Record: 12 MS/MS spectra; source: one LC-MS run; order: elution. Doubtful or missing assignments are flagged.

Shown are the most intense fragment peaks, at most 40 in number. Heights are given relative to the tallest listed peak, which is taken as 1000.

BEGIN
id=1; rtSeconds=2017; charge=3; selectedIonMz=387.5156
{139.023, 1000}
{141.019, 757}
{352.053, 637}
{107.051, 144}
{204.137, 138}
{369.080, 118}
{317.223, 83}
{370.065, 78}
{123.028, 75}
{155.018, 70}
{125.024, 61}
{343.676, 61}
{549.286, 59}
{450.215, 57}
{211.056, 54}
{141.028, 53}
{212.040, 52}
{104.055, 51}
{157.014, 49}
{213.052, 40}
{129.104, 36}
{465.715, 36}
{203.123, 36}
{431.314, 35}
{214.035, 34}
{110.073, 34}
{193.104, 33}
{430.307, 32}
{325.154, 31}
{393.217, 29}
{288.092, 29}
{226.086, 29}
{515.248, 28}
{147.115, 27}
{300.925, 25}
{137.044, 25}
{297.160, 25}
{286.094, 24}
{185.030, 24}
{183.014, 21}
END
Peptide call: MVDEHVGW[Dioxidation]R
Estimated confidence: toss-up, 40%
Observed mass: 1159.525 Da
Fragment annotation:
mz,ion
343.676,y5++
549.286,y4+
450.215,y3+
104.055,Imm-M
465.715,y7++
203.123,a2+
110.073,Imm-H
515.248,y8++

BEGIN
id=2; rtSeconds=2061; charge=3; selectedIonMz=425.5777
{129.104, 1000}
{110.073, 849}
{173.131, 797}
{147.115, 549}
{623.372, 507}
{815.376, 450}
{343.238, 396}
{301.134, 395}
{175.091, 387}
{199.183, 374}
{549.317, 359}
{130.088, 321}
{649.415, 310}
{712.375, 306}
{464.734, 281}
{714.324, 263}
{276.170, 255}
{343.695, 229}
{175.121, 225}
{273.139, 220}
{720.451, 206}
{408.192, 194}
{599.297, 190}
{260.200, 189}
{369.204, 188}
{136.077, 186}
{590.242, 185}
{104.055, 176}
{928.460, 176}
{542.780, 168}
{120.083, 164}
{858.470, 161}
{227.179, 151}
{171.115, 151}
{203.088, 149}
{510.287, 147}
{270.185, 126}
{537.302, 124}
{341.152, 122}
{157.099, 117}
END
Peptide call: SISKDASEIPVK via the M+1 peak
Estimated confidence: likely, 70%
Observed mass: 1273.711 Da (M+1 peak)
Fragment annotation:
mz,ion
173.131,a2+
147.115,y1+
343.238,y3+
130.088,y1-NH3+
858.470,y8+
537.302,y10++

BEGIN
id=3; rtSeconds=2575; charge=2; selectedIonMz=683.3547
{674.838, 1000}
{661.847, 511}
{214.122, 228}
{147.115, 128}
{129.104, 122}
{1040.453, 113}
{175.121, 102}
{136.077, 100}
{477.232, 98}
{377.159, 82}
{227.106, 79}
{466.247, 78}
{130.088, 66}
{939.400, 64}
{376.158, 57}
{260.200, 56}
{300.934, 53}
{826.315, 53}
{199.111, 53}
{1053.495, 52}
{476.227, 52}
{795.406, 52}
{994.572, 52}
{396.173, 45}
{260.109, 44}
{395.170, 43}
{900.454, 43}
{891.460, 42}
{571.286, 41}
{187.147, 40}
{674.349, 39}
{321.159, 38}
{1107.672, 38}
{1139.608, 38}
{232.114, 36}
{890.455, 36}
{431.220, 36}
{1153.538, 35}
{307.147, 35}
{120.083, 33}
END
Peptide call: [Carbamyl]-LREEISEQYR
Estimated confidence: long shot, 35%
Observed mass: 1364.695 Da
Fragment annotation:
mz,ion
674.838,precursor-NH3++
129.104,a1+
175.121,y1+
136.077,Imm-Y
466.247,y3+
1053.495,y8+
795.406,y6+
900.454,b7+
571.286,b4+
674.349,precursor-H2O++
321.159,y2-NH3+

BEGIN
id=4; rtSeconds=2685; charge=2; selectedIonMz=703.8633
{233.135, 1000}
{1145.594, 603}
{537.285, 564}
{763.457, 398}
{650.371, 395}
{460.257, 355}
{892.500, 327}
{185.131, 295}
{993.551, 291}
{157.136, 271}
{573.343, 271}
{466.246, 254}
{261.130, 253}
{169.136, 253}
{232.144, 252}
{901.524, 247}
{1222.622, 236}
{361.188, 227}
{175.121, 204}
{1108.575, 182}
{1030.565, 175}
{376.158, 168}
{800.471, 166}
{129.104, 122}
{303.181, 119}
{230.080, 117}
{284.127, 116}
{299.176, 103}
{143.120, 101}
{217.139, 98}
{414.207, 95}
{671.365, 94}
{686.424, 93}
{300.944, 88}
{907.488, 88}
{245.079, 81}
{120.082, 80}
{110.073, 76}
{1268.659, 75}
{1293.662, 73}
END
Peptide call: M[Oxidation]IDETNLIVEGR via the M+1 peak
Estimated confidence: near certain, 99%
Chemical formula: C58H100N16O22S
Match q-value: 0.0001
Observed mass: 1405.712 Da (M+1 peak)
Fragment annotation:
mz,ion
233.135,a2+
1145.594,y10+
460.257,y4+
573.343,y5+
261.130,b2+
232.144,y2+
901.524,y8+
361.188,y3+
175.121,y1+
1030.565,y9+
376.158,b3+
800.471,y7+
671.365,precursor-CH4SO++
686.424,y6+
245.079,int(DE)

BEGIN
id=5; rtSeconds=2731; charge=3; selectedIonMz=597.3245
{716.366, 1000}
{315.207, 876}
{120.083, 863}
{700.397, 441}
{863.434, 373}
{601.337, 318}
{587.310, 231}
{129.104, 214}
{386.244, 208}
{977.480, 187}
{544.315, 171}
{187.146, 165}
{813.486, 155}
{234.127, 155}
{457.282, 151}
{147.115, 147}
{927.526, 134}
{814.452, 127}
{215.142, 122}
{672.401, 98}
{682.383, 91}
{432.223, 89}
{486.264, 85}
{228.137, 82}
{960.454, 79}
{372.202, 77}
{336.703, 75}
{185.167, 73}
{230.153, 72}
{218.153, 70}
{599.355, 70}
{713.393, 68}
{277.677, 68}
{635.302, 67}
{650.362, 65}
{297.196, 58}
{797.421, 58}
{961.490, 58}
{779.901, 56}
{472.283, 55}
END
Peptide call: ITKEDILNFN[Deamidated]GSAAPAK
Estimated confidence: near certain, 99%
Chemical formula: C79H128N20O27
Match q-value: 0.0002
Observed mass: 1788.952 Da
Fragment annotation:
mz,ion
716.366,y8+
315.207,y3+
120.083,Imm-F
700.397,b6+
863.434,y9+
601.337,y7+
587.310,b5+
129.104,y1-H2O+
386.244,y4+
977.480,y10+
544.315,y6+
187.146,a2+
813.486,b7+
457.282,y5+
147.115,y1+
927.526,b8+
215.142,b2+
672.401,a6+
682.383,b6-H2O+
432.223,y9++
486.264,int(KEDI)
228.137,int(LN)
960.454,y10-NH3+
230.153,int(TK)
218.153,y2+
297.196,y3-H2O+
779.901,y15-NH3++
472.283,b4+

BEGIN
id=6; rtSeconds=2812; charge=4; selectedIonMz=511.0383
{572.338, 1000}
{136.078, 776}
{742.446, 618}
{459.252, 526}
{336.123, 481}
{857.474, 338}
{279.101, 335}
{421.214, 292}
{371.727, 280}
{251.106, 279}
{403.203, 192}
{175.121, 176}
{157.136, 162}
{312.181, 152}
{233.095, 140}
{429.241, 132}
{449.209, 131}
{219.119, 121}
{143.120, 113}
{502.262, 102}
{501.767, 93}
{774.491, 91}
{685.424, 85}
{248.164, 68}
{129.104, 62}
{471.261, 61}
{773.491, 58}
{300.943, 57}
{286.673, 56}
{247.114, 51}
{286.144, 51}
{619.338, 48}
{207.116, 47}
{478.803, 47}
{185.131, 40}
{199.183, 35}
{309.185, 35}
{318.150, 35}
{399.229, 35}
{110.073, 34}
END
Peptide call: none found
Observed mass: 2040.124 Da

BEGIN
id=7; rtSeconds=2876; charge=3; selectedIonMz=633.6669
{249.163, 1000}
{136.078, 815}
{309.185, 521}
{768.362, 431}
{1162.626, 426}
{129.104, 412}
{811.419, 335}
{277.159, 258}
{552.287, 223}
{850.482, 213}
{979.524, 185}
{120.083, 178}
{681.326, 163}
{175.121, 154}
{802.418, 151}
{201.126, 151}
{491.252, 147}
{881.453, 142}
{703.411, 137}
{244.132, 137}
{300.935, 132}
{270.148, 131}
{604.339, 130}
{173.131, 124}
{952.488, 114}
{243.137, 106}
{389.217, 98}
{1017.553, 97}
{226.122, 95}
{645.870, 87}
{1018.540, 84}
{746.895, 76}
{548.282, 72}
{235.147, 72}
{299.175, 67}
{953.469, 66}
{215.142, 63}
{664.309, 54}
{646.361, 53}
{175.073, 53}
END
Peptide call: YIESDKPLAISEYVDR via the M+1 peak
Estimated confidence: near certain, 99%
Chemical formula: C85H132N20O29
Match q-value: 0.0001
Observed mass: 1897.979 Da (M+1 peak)
Fragment annotation:
mz,ion
249.163,a2+
136.078,Imm-Y
768.362,y6+
1162.626,y10+
811.419,y14++
277.159,b2+
552.287,y4+
681.326,y5+
175.121,y1+
802.418,y14-H2O++
201.126,int(IS)
881.453,y7+
244.132,int(DK)
173.131,int(IS-CO)
952.488,y8+
243.137,int(IE)
389.217,y3+
1017.553,b9+
645.870,y11++
746.895,y13++
215.142,int(IE-CO)
664.309,y5-NH3+

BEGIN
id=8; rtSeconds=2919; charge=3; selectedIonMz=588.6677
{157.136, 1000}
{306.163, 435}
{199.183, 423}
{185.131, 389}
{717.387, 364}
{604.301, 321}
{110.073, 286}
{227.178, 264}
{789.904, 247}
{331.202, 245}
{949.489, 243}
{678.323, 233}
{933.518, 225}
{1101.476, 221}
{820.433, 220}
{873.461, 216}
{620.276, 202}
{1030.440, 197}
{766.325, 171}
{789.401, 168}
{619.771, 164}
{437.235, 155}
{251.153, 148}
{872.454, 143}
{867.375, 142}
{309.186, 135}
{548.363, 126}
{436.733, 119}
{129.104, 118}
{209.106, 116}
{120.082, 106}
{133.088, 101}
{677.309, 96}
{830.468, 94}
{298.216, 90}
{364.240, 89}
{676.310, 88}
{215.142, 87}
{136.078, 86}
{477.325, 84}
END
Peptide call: KFTVTENIILGSEPSK via the M+1 peak
Estimated confidence: very likely, 90%
Chemical formula: C79H131N19O26
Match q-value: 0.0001
Observed mass: 1762.981 Da (M+1 peak)
Fragment annotation:
mz,ion
717.387,y7+
604.301,y6+
331.202,y3+
933.518,b8+
820.433,b7+
129.104,y1-H2O+
120.082,Imm-F
830.468,y8+

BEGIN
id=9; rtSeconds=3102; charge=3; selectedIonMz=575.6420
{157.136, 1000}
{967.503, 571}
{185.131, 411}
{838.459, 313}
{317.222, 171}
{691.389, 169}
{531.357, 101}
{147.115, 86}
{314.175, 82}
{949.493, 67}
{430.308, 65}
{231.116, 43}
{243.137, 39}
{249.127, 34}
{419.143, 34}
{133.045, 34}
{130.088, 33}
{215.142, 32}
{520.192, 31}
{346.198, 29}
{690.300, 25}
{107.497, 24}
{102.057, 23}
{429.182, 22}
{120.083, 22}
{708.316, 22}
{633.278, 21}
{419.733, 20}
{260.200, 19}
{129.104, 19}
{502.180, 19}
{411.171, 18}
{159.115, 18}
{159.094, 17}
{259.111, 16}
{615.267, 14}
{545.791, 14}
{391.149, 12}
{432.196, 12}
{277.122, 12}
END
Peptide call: LIHDWLESC[Carbamidomethyl]VINPK via the M+1 peak
Estimated confidence: long shot, 25%
Observed mass: 1723.904 Da (M+1 peak)
Fragment annotation:
mz,ion
147.115,y1+
130.088,y1-NH3+
159.094,Imm-W

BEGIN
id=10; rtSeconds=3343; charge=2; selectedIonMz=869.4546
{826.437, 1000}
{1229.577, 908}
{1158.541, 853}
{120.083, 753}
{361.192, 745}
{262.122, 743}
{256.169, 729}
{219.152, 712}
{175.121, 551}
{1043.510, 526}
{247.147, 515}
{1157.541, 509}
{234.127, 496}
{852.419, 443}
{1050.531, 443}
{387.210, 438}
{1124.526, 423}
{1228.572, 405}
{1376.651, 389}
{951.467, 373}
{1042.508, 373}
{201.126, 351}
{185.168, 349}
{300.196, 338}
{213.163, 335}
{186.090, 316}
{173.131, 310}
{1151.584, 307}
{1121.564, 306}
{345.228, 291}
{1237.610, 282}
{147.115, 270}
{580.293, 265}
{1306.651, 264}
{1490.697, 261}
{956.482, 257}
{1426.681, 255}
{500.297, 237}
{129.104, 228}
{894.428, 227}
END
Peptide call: GVVMILTEMNQM[Oxidation]QVK via the M+1 peak
Estimated confidence: toss-up, 50%
Not ruled out: GVVMILTEM[Oxidation]NQMQVK via the M+1 peak, toss-up, 40%
These differ only in where the modification sits.
Observed mass: 1736.895 Da (M+1 peak)
Fragment annotation for the leading candidate:
mz,ion
256.169,b3+
387.210,b4+
1124.526,y9+
1237.610,y10+
147.115,y1+
500.297,b5+
129.104,a2+
894.428,y7+

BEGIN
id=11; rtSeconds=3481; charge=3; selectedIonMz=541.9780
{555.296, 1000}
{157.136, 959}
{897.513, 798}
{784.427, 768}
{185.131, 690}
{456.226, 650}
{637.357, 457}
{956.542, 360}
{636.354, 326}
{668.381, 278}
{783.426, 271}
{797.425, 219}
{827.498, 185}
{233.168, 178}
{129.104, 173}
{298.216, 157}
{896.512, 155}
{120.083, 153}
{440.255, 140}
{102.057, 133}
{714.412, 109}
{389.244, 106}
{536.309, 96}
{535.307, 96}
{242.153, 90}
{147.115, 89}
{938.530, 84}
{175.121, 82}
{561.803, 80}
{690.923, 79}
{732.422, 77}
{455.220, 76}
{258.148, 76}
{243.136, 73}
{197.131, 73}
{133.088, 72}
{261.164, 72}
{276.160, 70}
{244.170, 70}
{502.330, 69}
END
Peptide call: RPSDVLEIT[Dehydrated]EILEK
Estimated confidence: toss-up, 50%
Not ruled out: RPSDVLEITE[Dehydrated]ILEK, long shot, 35%
These differ only in where the modification sits.
Observed mass: 1622.912 Da
Fragment annotation for the leading candidate:
mz,ion
555.296,b5+
456.226,b4+
956.542,y8+
668.381,b6+
797.425,b7+
827.498,y7+
129.104,y1-H2O+
102.057,Imm-E
714.412,y6+
389.244,y3+
147.115,y1+
938.530,y8-H2O+
561.803,b10++
455.220,int(EIT[Dehydrated]E)
258.148,y2-H2O+
276.160,y2+
502.330,y4+

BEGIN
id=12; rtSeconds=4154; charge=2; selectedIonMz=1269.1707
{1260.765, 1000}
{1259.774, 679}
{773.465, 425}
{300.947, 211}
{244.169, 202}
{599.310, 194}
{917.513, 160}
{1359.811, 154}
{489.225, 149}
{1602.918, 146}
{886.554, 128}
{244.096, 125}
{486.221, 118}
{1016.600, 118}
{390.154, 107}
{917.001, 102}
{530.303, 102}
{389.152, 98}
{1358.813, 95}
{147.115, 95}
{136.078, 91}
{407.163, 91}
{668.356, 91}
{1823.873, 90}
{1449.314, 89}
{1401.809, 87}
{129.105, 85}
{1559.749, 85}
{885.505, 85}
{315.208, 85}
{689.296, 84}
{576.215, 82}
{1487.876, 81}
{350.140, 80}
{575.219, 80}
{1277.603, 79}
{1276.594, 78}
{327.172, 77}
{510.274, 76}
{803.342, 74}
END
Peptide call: ENYEGLDLDQ[Deamidated]VPLYLPTFLAPK via the M+1 peak
Estimated confidence: likely, 75%
Not ruled out: ENYEGLDLDQVPLYLPTFLAPK via the M+2 peak, long shot, 15%
The 1 Da shift has two readings: isotope or deamidation.
Observed mass: 2536.327 Da (M+1 peak)
Fragment annotation for the leading candidate:
mz,ion
1259.774,y11+
773.465,y7+
244.169,y2+
1602.918,y14+
886.554,y8+
244.096,b2+
530.303,int(PTFLA)
389.152,b3-H2O+
147.115,y1+
136.078,Imm-Y
407.163,b3+
129.105,y1-H2O+
315.208,y3+
689.296,b6-NH3+
1487.876,y13+
350.140,int(YEG)
575.219,b5-H2O+
803.342,b7-H2O+

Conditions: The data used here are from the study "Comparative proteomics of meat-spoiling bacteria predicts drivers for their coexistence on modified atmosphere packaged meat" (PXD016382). Cleaved with trypsin. Mass spectrometer Q Exactive HF-X, fragmentation HCD.